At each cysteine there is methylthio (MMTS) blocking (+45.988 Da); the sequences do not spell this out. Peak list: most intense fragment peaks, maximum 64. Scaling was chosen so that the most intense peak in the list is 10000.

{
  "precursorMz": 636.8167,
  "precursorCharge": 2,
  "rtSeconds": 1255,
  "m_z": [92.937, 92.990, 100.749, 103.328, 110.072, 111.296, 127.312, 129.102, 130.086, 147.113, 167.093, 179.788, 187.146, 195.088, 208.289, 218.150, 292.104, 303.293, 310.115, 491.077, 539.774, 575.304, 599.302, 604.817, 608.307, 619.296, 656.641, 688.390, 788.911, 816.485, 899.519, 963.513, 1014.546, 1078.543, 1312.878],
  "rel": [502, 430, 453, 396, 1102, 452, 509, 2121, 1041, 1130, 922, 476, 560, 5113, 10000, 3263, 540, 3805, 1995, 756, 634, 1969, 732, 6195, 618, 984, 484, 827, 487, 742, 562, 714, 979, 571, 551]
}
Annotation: 147.113 (y1), 218.150 (y2), 575.304 (y5), 688.390 (y6), 816.485 (y7), 963.513 (y8), 1078.543 (y9), 539.774 (y9++), 608.307 (y10++), 195.088 (b2), 310.115 (b3), 129.102 (y1-H2O), 130.086 (y1-NH3), 899.519 (y8-CH4SO), 1014.546 (y9-CH4SO), 599.302 (y10-H2O++), 292.104 (b3-H2O), 167.093 (a2), 604.817 (precursor-CH4SO++), 110.072 (imm. H)
Assignment: GHDM(ox)KIEVEAK (confidence 99%)
Monoisotopic mass: 1271.6180 Da; Mass error: +0.7 ppm; Intensity explained: 60%; Cleavages seen: 8 of 10; Taxon: Mus musculus; Precursor neutral mass: 1271.619 Da

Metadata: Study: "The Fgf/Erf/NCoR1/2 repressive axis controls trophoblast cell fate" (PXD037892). The analysed material came from Mus musculus. Conditions of this sample: strain: TSGFP trophoblast stem cell line; material: trophoblast stem cells; genotype: Tbl1x-3xFlag overexpression; treatment: PD0325901; dose: 3 µM; extract: anti-FLAG co-immunoprecipitation of nuclear extract, on-bead digest; method: Q Exactive HF. Digestion protease: trypsin. Frag. method: HCD.